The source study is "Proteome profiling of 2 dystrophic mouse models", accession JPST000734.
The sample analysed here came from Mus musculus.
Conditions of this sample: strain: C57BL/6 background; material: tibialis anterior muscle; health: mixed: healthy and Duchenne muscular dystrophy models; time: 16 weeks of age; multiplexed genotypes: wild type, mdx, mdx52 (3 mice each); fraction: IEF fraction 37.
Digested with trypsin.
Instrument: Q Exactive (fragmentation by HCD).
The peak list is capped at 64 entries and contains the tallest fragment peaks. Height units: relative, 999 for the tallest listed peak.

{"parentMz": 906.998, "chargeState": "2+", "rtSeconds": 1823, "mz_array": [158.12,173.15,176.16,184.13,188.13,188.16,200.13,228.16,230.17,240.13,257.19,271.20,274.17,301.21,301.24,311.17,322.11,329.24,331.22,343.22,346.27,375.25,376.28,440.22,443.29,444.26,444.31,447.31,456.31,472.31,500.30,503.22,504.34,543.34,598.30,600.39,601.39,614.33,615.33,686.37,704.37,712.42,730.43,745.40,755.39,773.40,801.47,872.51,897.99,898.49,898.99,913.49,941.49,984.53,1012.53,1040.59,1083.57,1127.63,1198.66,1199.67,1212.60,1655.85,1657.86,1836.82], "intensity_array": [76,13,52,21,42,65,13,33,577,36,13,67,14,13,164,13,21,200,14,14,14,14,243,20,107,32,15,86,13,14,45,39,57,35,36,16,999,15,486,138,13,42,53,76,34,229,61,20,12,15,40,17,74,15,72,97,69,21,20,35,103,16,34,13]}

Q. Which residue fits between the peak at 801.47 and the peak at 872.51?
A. The gap comes to 71.04. The residue that fits is alanine (A), residue mass 71.04.

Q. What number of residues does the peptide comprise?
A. 15 residues long.

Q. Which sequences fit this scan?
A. [+229.1629]-VNGDASPAAAEPGAK[+229.1629] 0.99

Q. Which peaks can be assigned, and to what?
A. 230.17 -> tag ion, 240.13 -> int PAA, 301.24 -> a1+, 311.17 -> int PAAA, 329.24 -> b1+, 376.28 -> y1+, 440.22 -> int PAAAE, 443.29 -> b2+, 447.31 -> y2+, 472.31 -> a3+, 500.30 -> b3+, 504.34 -> y3+, 598.30 -> b4-NH3+, 601.39 -> y4+, 615.33 -> b4+, 686.37 -> b5+, 712.42 -> y5-H2O+, 730.43 -> y5+, 745.40 -> a6+, 755.39 -> b6-H2O+, 773.40 -> b6+, 801.47 -> y6+, 872.51 -> y7+, 897.99 -> parent-H2O++, 898.49 -> parent-NH3++, 913.49 -> a8+, 941.49 -> b8+, 984.53 -> a9+, 1012.53 -> b9+, 1040.59 -> y9+, 1083.57 -> b10+, 1127.63 -> y10+, 1198.66 -> y11+, 1212.60 -> b11+

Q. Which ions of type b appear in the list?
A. b1, b2, b3, b4, b5, b6, b8, b9, b10 and b11.